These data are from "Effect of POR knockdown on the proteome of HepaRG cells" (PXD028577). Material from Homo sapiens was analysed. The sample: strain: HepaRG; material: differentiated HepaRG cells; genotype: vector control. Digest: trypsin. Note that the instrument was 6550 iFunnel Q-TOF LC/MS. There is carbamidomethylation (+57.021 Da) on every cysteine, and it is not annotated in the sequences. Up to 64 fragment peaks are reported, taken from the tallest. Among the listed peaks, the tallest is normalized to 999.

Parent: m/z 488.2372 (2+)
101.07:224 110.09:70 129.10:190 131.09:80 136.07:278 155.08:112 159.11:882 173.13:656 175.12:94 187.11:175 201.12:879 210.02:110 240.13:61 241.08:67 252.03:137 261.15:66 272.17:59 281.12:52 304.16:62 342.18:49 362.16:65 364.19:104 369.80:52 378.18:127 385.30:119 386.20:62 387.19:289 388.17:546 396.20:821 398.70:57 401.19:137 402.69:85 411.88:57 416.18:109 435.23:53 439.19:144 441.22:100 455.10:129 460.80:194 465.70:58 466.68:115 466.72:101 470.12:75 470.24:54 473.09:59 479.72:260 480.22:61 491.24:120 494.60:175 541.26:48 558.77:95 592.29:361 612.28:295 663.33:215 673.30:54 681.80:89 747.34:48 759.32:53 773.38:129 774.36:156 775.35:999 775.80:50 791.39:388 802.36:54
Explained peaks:
mz,ion
136.07,Imm-Y
173.13,a2+
175.12,y1+
201.12,b2+
304.16,y2+
364.19,b3+
388.17,y6++
401.19,b7++
441.22,y3+
479.72,precursor-NH3++
612.28,y5+
775.35,y6+
Sequence: TVYGNHER (0.99)
Mods: none
Molecular formula: C41H62N14O14
Mass error: +2.9 ppm
Share of listed intensity explained: 38%
From protein: Acetyl-coenzyme A synthetase, cytoplasmic (ACSS2, Q9NR19)
Location: 528-535
Organism: Homo sapiens
Precursor neutral mass: 974.460 Da
Residues whose order the peaks leave open: T1-V2, G4-N5